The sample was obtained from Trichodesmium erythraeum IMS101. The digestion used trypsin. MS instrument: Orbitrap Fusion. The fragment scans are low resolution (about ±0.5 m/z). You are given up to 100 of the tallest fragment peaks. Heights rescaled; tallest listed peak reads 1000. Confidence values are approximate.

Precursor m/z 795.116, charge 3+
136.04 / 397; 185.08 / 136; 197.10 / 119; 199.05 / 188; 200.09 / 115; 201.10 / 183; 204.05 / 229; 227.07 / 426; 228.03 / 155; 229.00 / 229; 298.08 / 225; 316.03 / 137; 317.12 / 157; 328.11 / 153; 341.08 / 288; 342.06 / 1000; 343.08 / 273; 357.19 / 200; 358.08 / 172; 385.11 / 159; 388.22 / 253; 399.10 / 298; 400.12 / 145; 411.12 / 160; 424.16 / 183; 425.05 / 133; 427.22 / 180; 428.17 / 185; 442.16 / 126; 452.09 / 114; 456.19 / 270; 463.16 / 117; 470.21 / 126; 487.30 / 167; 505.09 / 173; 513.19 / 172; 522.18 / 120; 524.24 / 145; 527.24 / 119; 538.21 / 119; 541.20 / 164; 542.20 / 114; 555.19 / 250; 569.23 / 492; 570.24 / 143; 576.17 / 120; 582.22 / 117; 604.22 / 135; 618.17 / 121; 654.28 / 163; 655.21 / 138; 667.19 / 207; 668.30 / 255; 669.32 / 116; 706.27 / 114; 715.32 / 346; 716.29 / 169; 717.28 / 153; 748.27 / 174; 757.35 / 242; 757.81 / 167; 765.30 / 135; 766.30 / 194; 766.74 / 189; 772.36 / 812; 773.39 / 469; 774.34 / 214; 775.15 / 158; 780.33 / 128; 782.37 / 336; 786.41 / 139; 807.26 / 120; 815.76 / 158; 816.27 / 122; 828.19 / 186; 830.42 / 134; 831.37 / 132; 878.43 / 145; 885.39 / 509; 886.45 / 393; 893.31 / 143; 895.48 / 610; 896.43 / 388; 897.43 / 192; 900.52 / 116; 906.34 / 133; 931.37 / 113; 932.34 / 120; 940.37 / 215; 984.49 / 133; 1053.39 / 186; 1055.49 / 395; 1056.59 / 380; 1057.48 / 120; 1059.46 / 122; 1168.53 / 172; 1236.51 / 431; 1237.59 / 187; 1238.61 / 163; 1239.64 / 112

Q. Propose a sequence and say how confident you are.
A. KLAELINLPEDYVIGPMVAIGK
How sure: 99%

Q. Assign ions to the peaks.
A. 136.04 (immonium Y), 204.05 (y2), 317.12 (y3), 388.22 (y4), 424.16 (b4-H2O), 442.16 (b4), 470.21 (y5-NH3), 487.30 (y5), 527.24 (a5), 538.21 (b5-NH3), 555.19 (b5), 668.30 (b6), 669.32 (b6 iso1), 715.32 (y7), 716.29 (y7 iso1), 772.36 (y8), 773.39 (y8 iso1), 782.37 (b7), 878.43 (b8-NH3), 885.39 (y9), 895.48 (b8), 896.43 (b8 iso1), 984.49 (y10), 1236.51 (b11), 1237.59 (b11 iso1)

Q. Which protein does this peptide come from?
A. Nitroreductase (Tery_2657, Q111H3), residues 156 to 177.

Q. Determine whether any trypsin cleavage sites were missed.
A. Number missed: 1, directly after K1.

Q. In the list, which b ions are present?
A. b4, b5, b6, b7, b8 and b11.

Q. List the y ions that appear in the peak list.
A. y2, y3, y4, y5, y7, y8, y9 and y10.